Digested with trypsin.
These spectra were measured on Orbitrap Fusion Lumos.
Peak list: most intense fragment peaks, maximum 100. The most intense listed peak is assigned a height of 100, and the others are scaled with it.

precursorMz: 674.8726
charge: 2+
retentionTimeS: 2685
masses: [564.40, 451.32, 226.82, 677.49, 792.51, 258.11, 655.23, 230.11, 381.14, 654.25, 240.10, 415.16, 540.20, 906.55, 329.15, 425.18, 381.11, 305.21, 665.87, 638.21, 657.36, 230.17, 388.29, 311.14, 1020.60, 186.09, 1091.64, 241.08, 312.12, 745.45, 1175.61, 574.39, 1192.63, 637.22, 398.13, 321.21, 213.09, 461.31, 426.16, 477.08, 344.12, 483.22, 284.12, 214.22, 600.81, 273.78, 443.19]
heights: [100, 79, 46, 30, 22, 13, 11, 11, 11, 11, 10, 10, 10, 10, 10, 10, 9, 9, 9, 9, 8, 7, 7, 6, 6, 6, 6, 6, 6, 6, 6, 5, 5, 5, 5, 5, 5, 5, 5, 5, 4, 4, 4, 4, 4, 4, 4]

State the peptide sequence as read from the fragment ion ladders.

For precursor m/z 674.8726 and charge 2+: neutral mass 1347.731 Da.

y series from the C-terminal end, starting value H2O + H+ (19.018):
y1 451.32: +432.30 = K(+304.21)
y2 564.40: +113.08 = L/I
y3 677.49: +113.09 = L/I
y4 792.51: +115.02 = D
y5 906.55: +114.04 = N
y6 1020.60: +114.05 = N
y7 1091.64: +71.04 = A
From the last y ion to the whole peptide (MH+): 257.10 = a gap that may be A + W, or E + Q (this step gives no order)

In the b series, reading runs from the N-terminus and begins at a proton (1.007):
b2 258.11: +257.10 = a gap that may be A + W, or E + Q (this step gives no order)
b3 329.15: +71.04 = A
b4 443.19: +114.04 = N

Partial sequence: <257.10>ANNDLLK[TMTpro]. L stands for leucine or isoleucine, which have the same mass.

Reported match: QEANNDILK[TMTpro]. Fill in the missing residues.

QE accounts for the 257.10 gap (calc. 257.101).
The peptide's calculated mass is 1347.732 Da.

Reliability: almost certain, 99%
Peak assignments: 451.32 (y1) | 564.40 (y2) | 677.49 (y3) | 792.51 (y4) | 906.55 (y5) | 1020.60 (y6) | 1091.64 (y7) | 258.11 (b2) | 329.15 (b3) | 443.19 (b4) | 240.10 (b2-H2O) | 241.08 (b2-NH3) | 311.14 (b3-H2O) | 312.12 (b3-NH3) | 425.18 (b4-H2O) | 426.16 (b4-NH3) | 540.20 (b5-NH3) | 654.25 (b6-H2O) | 655.23 (b6-NH3) | 230.11 (a2) | 665.87 (parent-H2O^2) | 186.09 (internal AN) | 344.12 (internal NND) | 415.16 (internal ANND) | 305.21 (tag ion)